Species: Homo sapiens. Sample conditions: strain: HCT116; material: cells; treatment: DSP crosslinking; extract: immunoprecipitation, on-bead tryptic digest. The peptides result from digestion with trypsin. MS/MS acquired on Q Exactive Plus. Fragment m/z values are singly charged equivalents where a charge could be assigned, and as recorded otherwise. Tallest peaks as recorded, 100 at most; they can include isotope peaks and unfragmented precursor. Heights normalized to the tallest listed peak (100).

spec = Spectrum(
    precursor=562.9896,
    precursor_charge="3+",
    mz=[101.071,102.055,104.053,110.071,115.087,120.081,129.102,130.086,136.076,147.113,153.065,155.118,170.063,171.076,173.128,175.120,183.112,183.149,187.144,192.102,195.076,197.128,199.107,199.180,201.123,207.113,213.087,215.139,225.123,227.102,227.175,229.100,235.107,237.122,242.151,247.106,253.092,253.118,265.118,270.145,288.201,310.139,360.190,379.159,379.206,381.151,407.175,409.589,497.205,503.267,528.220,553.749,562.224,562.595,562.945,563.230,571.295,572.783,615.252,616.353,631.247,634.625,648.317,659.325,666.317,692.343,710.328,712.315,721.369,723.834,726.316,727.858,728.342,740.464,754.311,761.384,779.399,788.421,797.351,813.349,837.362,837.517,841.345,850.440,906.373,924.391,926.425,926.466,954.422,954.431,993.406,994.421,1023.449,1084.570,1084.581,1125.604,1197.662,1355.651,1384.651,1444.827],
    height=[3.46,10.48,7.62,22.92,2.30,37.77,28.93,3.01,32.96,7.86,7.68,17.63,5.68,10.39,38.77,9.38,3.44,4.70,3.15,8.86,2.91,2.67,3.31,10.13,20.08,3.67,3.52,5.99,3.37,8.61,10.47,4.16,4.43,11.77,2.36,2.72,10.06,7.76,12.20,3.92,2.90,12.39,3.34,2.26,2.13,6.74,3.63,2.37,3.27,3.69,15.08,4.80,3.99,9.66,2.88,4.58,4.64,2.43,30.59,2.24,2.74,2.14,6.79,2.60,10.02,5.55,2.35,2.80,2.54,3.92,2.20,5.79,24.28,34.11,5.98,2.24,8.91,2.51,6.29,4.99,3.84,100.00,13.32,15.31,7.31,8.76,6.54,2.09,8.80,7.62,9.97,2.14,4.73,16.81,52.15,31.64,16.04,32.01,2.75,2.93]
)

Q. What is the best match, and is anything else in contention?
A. LHQEGTLAPPILELR [0.95]

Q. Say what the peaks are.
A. imm Q at 101.071 | imm E at 102.055 | imm H at 110.071 | y1 at 175.120 | y2 at 288.201 | b3 at 379.206 | b6-H2O at 648.317 | b6 at 666.317 | y6 at 740.464 | b7-H2O at 761.384 | b7 at 779.399 | y7 at 837.517 | b8 at 850.440